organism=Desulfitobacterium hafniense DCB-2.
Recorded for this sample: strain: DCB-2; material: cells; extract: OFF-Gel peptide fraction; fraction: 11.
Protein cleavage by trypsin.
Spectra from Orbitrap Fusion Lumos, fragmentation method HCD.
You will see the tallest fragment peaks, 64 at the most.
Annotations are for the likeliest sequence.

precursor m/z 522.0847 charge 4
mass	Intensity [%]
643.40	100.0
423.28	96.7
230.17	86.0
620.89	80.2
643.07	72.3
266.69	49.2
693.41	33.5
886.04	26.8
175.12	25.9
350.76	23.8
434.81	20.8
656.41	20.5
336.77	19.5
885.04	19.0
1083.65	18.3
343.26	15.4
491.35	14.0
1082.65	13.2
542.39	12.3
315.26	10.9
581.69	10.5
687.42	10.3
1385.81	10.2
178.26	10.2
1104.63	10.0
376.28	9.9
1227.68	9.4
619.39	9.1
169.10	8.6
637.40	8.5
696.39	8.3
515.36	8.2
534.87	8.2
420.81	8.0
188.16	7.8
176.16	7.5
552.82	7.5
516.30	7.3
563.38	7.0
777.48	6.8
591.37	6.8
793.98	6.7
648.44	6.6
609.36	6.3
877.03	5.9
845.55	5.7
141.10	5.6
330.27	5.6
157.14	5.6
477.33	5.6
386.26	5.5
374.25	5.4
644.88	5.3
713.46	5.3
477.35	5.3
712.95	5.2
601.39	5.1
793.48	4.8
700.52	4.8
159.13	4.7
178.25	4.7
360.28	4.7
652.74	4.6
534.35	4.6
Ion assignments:
175.12  y1 +R
266.69  y2 2+ +K(tmt)
845.55  y5 +ALE
423.28  y5 2+
1104.63  y8 +SGD
552.82  y8 2+
609.36  y9 2+ +L
644.88  y10 2+ +A
1385.81  y11 +P
693.41  y11 2+
581.69  y12 3+ +K(tmt)
343.26  b1 +(tmt)-L
700.52  b2 +K(tmt)
350.76  b2 2+
434.81  b4 2+ +PA
491.35  b5 2+ +L
534.87  b6 2+ +S
563.38  b7 2+ +G
620.89  b8 2+ +D
656.41  b9 2+ +A
712.95  b10 2+ +L
777.48  b11 2+ +E
515.36  y2-NH3
315.26  a1
141.10  int(PA-CO)
169.10  int(PA)
230.17  tag ion
713.46  b10 2+ isotope
Peptide: (tmt)-LK(tmt)PALSGDALEK(tmt)R
Assignment confidence: 0.99
Molecular formula: C85[13C]12H168N21[15N]3O25 | Calculated monoisotopic mass: 2084.2926 Da | Precursor mass error: +8.2 ppm | Explained intensity: 56% | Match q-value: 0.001 | From protein: Cobalamin B12-binding domain protein (Dhaf_0720, B8FVZ8) | Order taken from the database: none